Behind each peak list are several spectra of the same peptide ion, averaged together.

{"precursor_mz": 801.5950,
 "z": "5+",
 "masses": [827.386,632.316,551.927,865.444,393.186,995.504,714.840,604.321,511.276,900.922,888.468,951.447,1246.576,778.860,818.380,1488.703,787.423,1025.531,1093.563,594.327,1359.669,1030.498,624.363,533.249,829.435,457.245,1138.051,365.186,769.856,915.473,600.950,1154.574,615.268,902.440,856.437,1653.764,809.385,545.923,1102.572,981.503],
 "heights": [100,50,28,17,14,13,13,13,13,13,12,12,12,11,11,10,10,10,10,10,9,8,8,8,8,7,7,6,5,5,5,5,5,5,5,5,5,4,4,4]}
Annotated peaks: 511.276: y4, 624.363: y5 +L, 787.423: y6 +Y, 888.468: y7 +T, 1025.531: y8 +H, 1154.574: y9 +E, 778.860: y13²⁺, 1653.764: y14 +P, 827.386: y14²⁺, 551.927: y14³⁺, 900.922: y15²⁺ +F, 600.950: y15³⁺, 951.447: y16²⁺ +T, 1138.051: y19²⁺ +PYI, 533.249: b4, 632.316: b5 +V, 365.186: b6²⁺ +P, 915.473: b8 +VS, 1030.498: b9 +D, 1246.576: b11 +TD, 1359.669: b12 +I, 1488.703: b13 +E, 865.444: b15²⁺ +KL, 995.504: b17²⁺ +PY, 1102.572: b19²⁺ +IT, 769.856: y13-H2O²⁺, 818.380: y14-H2O²⁺, 856.437: b15-H2O²⁺, 1093.563: b19-H2O²⁺, 604.321: a5, 615.268: int PVSDTD
Ranked matches:
#1 DRFNVPVSDTDIEKLPYITFPEGSEEHTYLHAQR (99%)
Mods: none; Calculated mass: 4002.9388 Da; Share of listed intensity explained: 86%; Bonds covered: 20 of 33; Order not fixed by the main ion series: D1-N4, V7-S8, T10-D11, K14-L15, P16-Y17, E22-E25, H31-R34

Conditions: This sample is of Escherichia coli origin. Fragmentation type: HCD.